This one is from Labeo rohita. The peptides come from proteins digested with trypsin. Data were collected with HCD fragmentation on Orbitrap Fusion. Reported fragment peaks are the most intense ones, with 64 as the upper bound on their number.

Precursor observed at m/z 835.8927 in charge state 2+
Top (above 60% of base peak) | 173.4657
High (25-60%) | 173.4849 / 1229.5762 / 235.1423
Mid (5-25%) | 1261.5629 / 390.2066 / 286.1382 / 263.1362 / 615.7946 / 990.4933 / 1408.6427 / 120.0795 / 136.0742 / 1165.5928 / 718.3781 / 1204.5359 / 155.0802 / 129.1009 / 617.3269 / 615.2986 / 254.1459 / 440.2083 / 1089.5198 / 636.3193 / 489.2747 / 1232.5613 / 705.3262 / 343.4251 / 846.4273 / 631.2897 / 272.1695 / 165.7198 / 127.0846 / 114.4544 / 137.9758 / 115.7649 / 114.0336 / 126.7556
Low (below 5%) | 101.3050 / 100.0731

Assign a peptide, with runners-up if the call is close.
VYFGN[Deamidated]GGEQTGAVSQR
Reliability: almost certain
Other possibilities: none in contention

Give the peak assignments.
a2 235.1423; y13 1261.5629; y3 390.2066; b2 263.1362; y14 1408.6427; imm(F) 120.0795; imm(Y) 136.0742; y7 718.3781; y12 1204.5359; y6 617.3269; y11 1089.5198; y4 489.2747; y8 846.4273; y13(2+) 631.2897

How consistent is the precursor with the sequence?
Error +0.7 ppm vs. calculated m/z 835.8921.